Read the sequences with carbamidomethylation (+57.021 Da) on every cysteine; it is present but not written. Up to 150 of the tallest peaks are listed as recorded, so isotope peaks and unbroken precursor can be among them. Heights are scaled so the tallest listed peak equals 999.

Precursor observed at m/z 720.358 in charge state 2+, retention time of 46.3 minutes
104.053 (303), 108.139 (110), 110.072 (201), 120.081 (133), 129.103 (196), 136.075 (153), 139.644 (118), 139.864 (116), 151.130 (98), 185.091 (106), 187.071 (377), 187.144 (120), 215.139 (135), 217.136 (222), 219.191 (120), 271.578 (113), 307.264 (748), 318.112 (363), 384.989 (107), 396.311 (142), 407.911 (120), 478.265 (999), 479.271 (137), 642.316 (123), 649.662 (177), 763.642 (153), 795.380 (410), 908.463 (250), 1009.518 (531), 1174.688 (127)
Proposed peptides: {"GEMITITTDPSFK": 0.99}
PTMs: none
Elemental formula: C63H102N14O22S
Calculated mass: 1438.7014 Da
Bonds covered: 6 of 12
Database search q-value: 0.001
Observed mass: 1438.701 Da
Order not shown by the fragments: G1-E2, T7-D9, P10-K13
Fragment annotation: 478.27 -> y4 | 1009.52 -> y9 | 795.38 -> y7 | 187.07 -> b2 | 318.11 -> b3 | 104.05 -> immonium M | 908.46 -> y8 | 129.10 -> y1-H2O | 479.27 -> y4 13C | 215.14 -> internal IT | 120.08 -> immonium F | 187.14 -> internal IT-CO | 185.09 -> internal PS

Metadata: The sample material stems from Ixodes ricinus. Digestion enzyme: trypsin. How were the spectra acquired? On Q Exactive HF, using HCD.